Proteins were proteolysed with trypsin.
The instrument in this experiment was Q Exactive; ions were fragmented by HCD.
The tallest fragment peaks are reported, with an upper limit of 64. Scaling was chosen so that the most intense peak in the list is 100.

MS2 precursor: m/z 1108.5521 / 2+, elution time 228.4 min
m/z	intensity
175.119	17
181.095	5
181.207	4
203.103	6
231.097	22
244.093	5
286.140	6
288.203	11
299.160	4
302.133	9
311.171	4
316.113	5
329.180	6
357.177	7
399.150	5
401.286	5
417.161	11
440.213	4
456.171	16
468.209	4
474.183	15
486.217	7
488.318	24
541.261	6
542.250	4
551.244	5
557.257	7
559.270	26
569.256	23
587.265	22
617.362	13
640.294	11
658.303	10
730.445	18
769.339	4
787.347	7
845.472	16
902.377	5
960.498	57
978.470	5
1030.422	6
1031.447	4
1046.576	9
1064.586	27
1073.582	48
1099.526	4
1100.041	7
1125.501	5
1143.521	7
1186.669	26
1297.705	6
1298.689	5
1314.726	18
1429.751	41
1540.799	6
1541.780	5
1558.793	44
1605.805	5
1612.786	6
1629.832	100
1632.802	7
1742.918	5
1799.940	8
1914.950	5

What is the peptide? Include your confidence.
{"TEADGIAEDQLIDDLESLLR": "confident"}

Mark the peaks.
175.119 -> y1; 288.203 -> y2; 401.286 -> y3; 488.318 -> y4; 617.362 -> y5; 730.445 -> y6; 845.472 -> y7; 960.498 -> y8; 1073.582 -> y9; 1186.669 -> y10; 1314.726 -> y11; 1429.751 -> y12; 1558.793 -> y13; 1629.832 -> y14; 1742.918 -> y15; 1799.940 -> y16; 1914.950 -> y17; 231.097 -> b2; 302.133 -> b3; 417.161 -> b4; 474.183 -> b5; 587.265 -> b6; 658.303 -> b7; 787.347 -> b8; 902.377 -> b9; 1030.422 -> b10; 1143.521 -> b11; 1297.705 -> y11-NH3; 1541.780 -> y13-NH3; 399.150 -> b4-H2O; 456.171 -> b5-H2O; 569.256 -> b6-H2O; 640.294 -> b7-H2O; 769.339 -> b8-H2O; 1125.501 -> b11-H2O; 203.103 -> a2; 559.270 -> a6; 1100.041 -> prec-NH3 2+; 244.093 -> int(DQ); 286.140 -> int(DGI); 316.113 -> int(EAD); 357.177 -> int(DQL); 486.217 -> int(EDQL)

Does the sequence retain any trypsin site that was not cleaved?
No missed sites.

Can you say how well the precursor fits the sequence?
The theoretical value, m/z 1108.5501, yields a relative error of +1.8 ppm.

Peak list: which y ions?
y1, y2, y3, y4, y5, y6, y7, y8, y9, y10, y11, y12, y13, y14, y15, y16 and y17.